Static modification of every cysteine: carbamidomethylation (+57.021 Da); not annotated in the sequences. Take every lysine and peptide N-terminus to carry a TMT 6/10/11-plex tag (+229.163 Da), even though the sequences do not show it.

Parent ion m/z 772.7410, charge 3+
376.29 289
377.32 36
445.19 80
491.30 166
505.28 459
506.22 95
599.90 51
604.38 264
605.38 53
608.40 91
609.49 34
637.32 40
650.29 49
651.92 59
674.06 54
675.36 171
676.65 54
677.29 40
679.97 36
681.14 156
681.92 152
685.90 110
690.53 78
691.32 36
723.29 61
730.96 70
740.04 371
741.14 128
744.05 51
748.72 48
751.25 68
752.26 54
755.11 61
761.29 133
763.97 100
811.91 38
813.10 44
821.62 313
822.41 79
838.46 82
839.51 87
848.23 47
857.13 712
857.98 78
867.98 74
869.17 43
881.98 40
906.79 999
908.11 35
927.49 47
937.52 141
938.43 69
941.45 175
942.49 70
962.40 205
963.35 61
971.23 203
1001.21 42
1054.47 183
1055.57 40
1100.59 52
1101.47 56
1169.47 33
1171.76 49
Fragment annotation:
* 376.29 = y1
* 377.32 = y1 isotope
* 505.28 = y2
* 506.22 = y2 isotope
* 604.38 = y3
* 605.38 = y3 isotope
* 675.36 = y4
* 740.04 = b11++
* 821.62 = b12++
* 838.46 = y5
* 857.13 = b13++
* 906.79 = b14++
* 937.52 = y6
* 938.43 = y6 isotope
* 962.40 = b15-H2O++ or b15-NH3++
* 971.23 = b15++
* 1100.59 = y7
ID: AVTCGPWNTYVYAVEK
Estimated confidence: 99%
Modified residues: only the fixed ones
Elemental formula: C101[13C]8H164N22[15N]2O29S
Calculated mass: 2315.2026 Da
Explained intensity: 57%
Cleavages seen: 7 of 15
Protein match: RCC1 domain-containing protein 1 (RCCD1, A6NED2)
Residues: 358-373
Species: Homo sapiens

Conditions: In terms of species, the sample is from Homo sapiens. Conditions of this sample: fraction: 18. Digestion: trypsin. Fragment spectra were generated by CID and measured on Orbitrap Fusion Lumos. Low-resolution MS/MS; allow 0.5 m/z on fragment masses.